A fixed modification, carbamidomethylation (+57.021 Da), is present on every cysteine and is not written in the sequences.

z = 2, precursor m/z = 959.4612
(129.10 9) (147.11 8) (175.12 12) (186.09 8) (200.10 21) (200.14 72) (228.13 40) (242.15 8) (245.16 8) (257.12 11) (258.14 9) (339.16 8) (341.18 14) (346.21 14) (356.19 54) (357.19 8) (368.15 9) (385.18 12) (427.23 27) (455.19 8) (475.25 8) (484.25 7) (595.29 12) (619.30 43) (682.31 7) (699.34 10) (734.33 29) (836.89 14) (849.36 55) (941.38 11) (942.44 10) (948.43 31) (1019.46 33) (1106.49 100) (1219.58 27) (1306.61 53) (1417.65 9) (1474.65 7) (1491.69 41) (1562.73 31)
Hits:
1. NIQAGQSISAVDDGSEAQK [secure, 99%]
Calculated monoisotopic mass: 1916.9076 Da
Share of listed intensity explained: 91%
Cleavages seen: 15 of 18
Measured neutral mass: 1916.908 Da
Order taken from the database: N1-I2, G14-S15, A17-Q18
Ion assignments:
ion	m/z
y(1)-H2O	129.10
y(1)	147.11
internal GQ	186.09
internal QA	200.10
a(2)	200.14
b(2)	228.13
internal IQ	242.15
internal QAG	257.12
y(2)-NH3	258.14
b(3)-NH3	339.16
y(3)	346.21
b(3)	356.19
internal QAGQ	385.18
b(4)	427.23
y(4)	475.25
b(5)	484.25
b(6)-NH3	595.29
y(6)	619.30
b(7)-NH3	682.31
b(7)	699.34
y(7)	734.33
y(17)-H2O^2	836.89
y(8)	849.36
y(9)	948.43
y(10)	1019.46
y(11)	1106.49
y(12)	1219.58
y(13)	1306.61
y(14)-NH3	1417.65
y(15)-NH3	1474.65
y(15)	1491.69
y(16)	1562.73

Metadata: The protease used was trypsin. Precursors were fragmented using HCD.